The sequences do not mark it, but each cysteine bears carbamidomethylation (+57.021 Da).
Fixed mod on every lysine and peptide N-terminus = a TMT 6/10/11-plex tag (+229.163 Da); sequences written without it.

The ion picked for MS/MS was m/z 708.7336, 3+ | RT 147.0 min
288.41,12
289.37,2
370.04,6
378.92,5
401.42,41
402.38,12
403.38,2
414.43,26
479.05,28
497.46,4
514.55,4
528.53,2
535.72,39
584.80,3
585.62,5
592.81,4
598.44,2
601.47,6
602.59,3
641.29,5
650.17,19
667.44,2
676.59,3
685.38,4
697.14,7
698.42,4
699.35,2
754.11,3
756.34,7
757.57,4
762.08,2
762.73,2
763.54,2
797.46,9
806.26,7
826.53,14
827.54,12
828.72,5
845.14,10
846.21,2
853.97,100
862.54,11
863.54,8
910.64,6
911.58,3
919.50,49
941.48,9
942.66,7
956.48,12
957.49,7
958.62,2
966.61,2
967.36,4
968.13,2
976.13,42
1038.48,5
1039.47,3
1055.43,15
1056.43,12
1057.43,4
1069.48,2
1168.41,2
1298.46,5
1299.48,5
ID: GPITSAAELNDPQSILLR, probability 99%
Formula: C90[13C]4H159N24[15N]O30; Precursor mass error: +0.0 ppm; Explained intensity: 41%; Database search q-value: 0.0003; Organism: Homo sapiens; Observed mass: 2123.179 Da; Order taken from the database: G1-T4, A7-E8, L17-R18
What each peak is: 288.41 y2, 401.42 y3, 402.38 y3 isotope, 479.05 b8++, 514.55 y4, 535.72 b9++, 584.80 y10++, 598.44 b4, 601.47 y5, 602.59 y5 isotope, 650.17 b11++, 667.44 b5-H2O, 685.38 b5, 698.42 b12++, 756.34 b6, 826.53 y7, 862.54 b15++, 941.48 y8, 956.48 b8, 957.49 b8 isotope, 1055.43 y9, 1056.43 y9 isotope, 1069.48 b9

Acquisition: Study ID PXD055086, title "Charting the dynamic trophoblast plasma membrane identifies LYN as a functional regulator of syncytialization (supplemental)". Derived from Homo sapiens. Proximity-labelled cells lysed, methanol-precipitated, reduced/alkylated, biotinylated proteins enriched on streptavidin agarose, on-bead trypsin digestion, TMT10plex labelling, pooled, desalted; LC-MS/MS on Orbitrap Fusion Lumos. Experimental condition: extract: streptavidin enrichment of proximity-biotinylated plasma membrane proteins. Peptides were generated by digestion with trypsin. Mass spectrometer: Orbitrap Fusion Lumos. Fragmentation method: CID. Fragment tolerance: 0.5 m/z.